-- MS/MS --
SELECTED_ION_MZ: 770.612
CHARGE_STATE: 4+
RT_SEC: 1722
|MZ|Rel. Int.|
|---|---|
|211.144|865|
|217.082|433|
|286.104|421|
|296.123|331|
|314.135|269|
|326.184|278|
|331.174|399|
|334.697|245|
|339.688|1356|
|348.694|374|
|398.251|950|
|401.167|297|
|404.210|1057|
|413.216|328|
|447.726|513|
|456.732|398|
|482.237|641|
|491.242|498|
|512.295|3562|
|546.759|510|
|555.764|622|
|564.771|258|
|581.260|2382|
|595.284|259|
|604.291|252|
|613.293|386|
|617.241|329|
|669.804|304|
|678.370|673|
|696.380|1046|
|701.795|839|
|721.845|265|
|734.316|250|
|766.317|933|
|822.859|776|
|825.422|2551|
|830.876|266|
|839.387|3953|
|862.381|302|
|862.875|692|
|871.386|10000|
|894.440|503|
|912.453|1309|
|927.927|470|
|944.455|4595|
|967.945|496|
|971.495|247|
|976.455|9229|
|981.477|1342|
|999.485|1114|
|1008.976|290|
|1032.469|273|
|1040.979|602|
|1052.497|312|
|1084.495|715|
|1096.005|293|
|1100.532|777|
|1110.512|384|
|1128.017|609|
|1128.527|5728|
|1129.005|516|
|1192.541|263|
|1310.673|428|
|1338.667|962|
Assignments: 701.795 y11++, 766.317 y12++, 822.859 y13++, 871.386 y14++, 581.260 y14+++, 927.927 y15++, 976.455 y16++, 1040.979 y17++, 1084.495 y18++, 1128.017 y19++, 1192.541 y20++, 398.251 b3, 512.295 b4, 696.380 b6, 348.694 b6++, 825.422 b7, 413.216 b7++, 912.453 b8, 456.732 b8++, 999.485 b9, 1128.527 b10, 564.771 b10++, 613.293 b11++, 1338.667 b12, 734.316 y12-CH4SO++, 839.387 y14-CH4SO++, 862.381 y14-H2O++, 862.875 y14-NH3++, 944.455 y16-CH4SO++, 967.945 y16-NH3++, 1008.976 y17-CH4SO++, 1032.469 y17-NH3++, 1052.497 y18-CH4SO++, 1096.005 y19-CH4SO++, 678.370 b6-H2O, 339.688 b6-H2O++, 404.210 b7-H2O++, 894.440 b8-H2O, 447.726 b8-H2O++, 981.477 b9-H2O, 491.242 b9-H2O++, 1110.512 b10-H2O, 555.764 b10-H2O++, 604.291 b11-H2O++, 971.495 a9, 1100.532 a10, 1310.673 a12, 211.144 PI internal, 217.082 SE internal, 296.123 PSE-H2O internal, 314.135 PSE internal, 401.167 PSES internal, 617.241 PSESSE internal
Best candidate: RLQNPSESSEPIPLESREEYM[Oxidation]NGMNR
Confidence in the match: fair
Close rivals: RLQNPSESSEPIPLESREEYMNGM[Oxidation]NR (speculative)
The site of the modification is ambiguous.
Source protein: Alpha-S1-casein (CSN1S1, P47710); Position in protein: 26-51; Observed mass: 3078.419 Da

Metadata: The sample was prepared from Homo sapiens. Breast milk peptide extracts analysed by HPLC-high resolution MS/MS on a Q Exactive instrument; peptides matched to bovine milk proteins. Experimental condition: material: breast milk. Acquired with HCD fragmentation.